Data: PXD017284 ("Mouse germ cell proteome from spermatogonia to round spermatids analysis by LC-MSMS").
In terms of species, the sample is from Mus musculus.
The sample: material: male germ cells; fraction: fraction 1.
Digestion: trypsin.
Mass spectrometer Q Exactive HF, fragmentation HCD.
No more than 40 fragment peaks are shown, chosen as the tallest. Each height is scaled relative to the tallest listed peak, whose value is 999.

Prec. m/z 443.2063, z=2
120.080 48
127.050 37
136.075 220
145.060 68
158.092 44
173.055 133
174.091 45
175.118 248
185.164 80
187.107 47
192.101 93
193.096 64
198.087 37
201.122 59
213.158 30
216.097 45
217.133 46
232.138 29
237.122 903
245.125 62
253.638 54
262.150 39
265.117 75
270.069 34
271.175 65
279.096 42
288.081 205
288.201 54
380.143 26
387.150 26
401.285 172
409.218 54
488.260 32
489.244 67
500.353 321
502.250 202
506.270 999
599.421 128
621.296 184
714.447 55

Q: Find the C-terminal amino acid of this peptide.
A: Arginine, written R.

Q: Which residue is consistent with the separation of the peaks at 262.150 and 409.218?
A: The gap comes to 147.068. The residue that fits is phenylalanine (F), residue mass 147.068.

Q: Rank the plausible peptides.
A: TYDPFSR
Match confidence: 99%

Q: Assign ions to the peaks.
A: 120.080 [immonium F], 136.075 [immonium Y], 158.092 [y1-NH3], 175.118 [y1], 237.122 [a2], 245.125 [y2-NH3], 253.638 [y4++], 262.150 [y2], 265.117 [b2], 279.096 [internal YD], 380.143 [b3], 409.218 [y3], 488.260 [y4-H2O], 489.244 [y4-NH3], 506.270 [y4], 621.296 [y5]
Likely co-fragmented peptide: DGDVVILR (2+, m/z 443.75): 173.055 [b2], 288.081 [b3], 288.201 [y2], 387.150 [b4], 401.285 [y3], 500.353 [y4], 599.421 [y5], 714.447 [y6]